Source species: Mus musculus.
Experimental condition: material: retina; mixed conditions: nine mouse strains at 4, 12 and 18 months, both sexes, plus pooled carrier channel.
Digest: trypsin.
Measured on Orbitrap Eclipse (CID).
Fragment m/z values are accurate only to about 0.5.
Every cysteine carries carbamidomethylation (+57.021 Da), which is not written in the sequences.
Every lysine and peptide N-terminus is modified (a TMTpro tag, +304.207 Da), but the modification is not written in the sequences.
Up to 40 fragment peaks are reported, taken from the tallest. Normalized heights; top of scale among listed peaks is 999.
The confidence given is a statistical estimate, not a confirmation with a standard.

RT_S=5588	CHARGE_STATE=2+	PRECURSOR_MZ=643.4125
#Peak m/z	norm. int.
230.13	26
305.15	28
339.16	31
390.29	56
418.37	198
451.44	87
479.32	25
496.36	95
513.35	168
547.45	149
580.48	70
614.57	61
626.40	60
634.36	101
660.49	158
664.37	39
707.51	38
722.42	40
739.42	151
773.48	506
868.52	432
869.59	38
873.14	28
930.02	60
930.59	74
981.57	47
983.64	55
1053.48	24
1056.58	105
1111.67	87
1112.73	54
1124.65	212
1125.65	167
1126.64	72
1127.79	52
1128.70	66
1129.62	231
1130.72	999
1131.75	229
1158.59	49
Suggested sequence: IEIIPLQR (0.99)
Error: +1.1 ppm | Intensity explained: 45% | Bond coverage: 6 of 7 | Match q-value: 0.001 | Protein: Inositol monophosphatase 1 (Impa1, O55023) | Species: Mus musculus | Cleavage: one end was not made by the enzyme
Fragment matches:
513.35 y4
626.40 y5
739.42 y6
868.52 y7
418.37 b1
547.45 b2
660.49 b3
773.48 b4
983.64 b6
1111.67 b7
496.36 y4-NH3
722.42 y6-NH3
390.29 a1
634.36 p-H2O^2
869.59 y7 isotope
1112.73 b7 isotope